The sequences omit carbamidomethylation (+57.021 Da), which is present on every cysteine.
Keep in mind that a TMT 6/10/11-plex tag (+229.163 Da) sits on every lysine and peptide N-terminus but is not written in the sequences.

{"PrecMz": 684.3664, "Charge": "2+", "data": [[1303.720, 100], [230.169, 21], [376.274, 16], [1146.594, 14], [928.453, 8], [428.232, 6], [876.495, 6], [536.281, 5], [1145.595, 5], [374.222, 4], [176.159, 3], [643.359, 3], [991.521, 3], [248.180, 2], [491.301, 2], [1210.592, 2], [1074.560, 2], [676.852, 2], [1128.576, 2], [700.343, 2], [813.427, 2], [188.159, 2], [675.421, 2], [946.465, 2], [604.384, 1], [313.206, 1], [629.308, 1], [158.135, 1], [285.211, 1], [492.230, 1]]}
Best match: M[+15.9949]DGGSALDK
P(correct): 0.90
Other possibilities: none
PTMs: oxidation on M1
Formula: C51[13C]8H100N12[15N]2O20S
Calculated mass: 1366.7168 Da
Explained intensity: 32%
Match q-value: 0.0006
Organism: Nematostella vectensis
Order not shown by the fragments: G3-S5
Fragment matches: intact tag at 230.169, y1 at 376.274, b2-64 at 428.232, y2 at 491.301, b2 at 492.230, y3 at 604.384, b5-64 at 629.308, y4 at 675.421, b6-64 at 700.343, b7-64 at 813.427, y7 at 876.495, b8-64 at 928.453, y8 at 991.521

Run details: The sample was taken from Nematostella vectensis. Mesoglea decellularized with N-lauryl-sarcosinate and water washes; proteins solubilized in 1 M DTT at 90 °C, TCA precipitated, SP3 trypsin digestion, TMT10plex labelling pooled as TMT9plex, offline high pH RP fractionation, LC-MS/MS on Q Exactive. Digest: trypsin. Mass spectrometer: Q Exactive.